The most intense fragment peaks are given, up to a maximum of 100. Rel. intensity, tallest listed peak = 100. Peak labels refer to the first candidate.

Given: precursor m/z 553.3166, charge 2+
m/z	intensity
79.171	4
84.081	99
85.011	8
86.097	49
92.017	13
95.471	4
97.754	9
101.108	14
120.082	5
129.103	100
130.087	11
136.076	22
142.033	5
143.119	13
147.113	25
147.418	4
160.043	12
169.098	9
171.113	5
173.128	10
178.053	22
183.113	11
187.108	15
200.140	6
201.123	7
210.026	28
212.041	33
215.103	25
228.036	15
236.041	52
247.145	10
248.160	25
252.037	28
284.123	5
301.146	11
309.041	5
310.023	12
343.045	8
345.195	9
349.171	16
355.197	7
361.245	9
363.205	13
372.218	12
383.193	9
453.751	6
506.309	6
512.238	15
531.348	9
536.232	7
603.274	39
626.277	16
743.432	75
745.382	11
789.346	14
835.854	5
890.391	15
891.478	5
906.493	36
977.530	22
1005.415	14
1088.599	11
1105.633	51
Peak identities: {"84.081": "immonium K-NH3", "86.097": "immonium L/I", "101.108": "a1", "129.103": "y1-H2O", "130.087": "y1-NH3", "136.076": "immonium Y", "147.113": "y1", "183.113": "b2-NH3", "200.140": "b2", "248.160": "y2", "284.123": "internal-PDA", "345.195": "b3-H2O", "361.245": "y3", "363.205": "b3", "372.218": "y7²⁺", "383.193": "internal-PDAV", "453.751": "y8²⁺", "531.348": "y5", "743.432": "y7", "745.382": "b7", "906.493": "y8", "977.530": "y9"}
Best hit: KAYPDAVITK
Chance of being right: 0.99
Alternative assignments: none in contention
Modifications: none; Formula: C51H84N12O15; Precursor error: +0.7 ppm; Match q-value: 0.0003; Precursor neutral mass: 1104.619 Da; Order not shown by the fragments: P4-D5, A6-V7

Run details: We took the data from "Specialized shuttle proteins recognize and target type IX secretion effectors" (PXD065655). The material is from Flavobacterium johnsoniae. The peptides result from digestion with trypsin. What were the spectra measured on? Q Exactive Plus. Fragments with a clear isotope pattern were recalculated as singly charged ions.